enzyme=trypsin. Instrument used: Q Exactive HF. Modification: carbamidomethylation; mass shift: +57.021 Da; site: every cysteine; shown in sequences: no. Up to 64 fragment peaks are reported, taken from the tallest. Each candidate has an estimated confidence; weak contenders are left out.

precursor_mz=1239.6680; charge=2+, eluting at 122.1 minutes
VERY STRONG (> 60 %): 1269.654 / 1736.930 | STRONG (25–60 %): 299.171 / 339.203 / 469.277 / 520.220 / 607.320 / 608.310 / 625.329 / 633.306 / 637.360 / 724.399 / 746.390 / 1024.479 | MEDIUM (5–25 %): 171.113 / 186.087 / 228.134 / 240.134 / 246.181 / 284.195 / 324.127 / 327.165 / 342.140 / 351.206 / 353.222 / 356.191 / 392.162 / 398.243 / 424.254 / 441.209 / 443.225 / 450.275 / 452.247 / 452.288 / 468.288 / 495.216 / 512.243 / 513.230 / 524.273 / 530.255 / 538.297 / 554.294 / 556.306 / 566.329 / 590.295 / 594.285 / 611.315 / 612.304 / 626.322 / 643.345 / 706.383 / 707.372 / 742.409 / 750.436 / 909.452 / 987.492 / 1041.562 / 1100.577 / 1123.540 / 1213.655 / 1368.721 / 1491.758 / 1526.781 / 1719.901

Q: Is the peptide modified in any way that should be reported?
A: No modification to report.

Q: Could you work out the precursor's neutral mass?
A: 2477.321 Da. Working: subtract the proton mass 1.00728 from the m/z, then multiply by 2.

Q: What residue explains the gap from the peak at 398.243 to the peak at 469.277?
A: Observed difference: 71.034. Matching residue: alanine (A). Residue mass: 71.037.

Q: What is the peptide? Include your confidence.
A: AVINASSVPIGTVPMYQILYDVK
Certainty: confident, 99%

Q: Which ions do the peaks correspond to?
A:
171.11: b2
186.09: int. NA
228.13: int. IN
246.18: y2
284.20: b3
299.17: int. INA
392.16: int. PMY
398.24: b4
452.25: b5-NH3
469.28: b5
520.22: int. PMYQ
524.27: y4
538.30: b6-H2O
556.31: b6
625.33: b7-H2O
626.32: b7-NH3
633.31: int. PMYQI
637.36: y5
643.35: b7
724.40: b8-H2O
742.41: b8
746.39: int. PMYQIL
750.44: y6
1041.56: y8
1269.65: y10
1368.72: y11
1526.78: y13
1719.90: y15-NH3
1736.93: y15

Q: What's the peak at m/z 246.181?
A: At m/z 246.181 the ion is y2, which denotes the last 2 residues (VK), charge 1+.

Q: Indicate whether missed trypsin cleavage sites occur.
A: The peptide contains none.

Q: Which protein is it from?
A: Phosphomethylpyrimidine synthase (thiC, A0AAI8MNZ5), residues 128 to 150.

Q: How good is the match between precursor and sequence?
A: Expected m/z 1239.6693; deviation -1.0 ppm.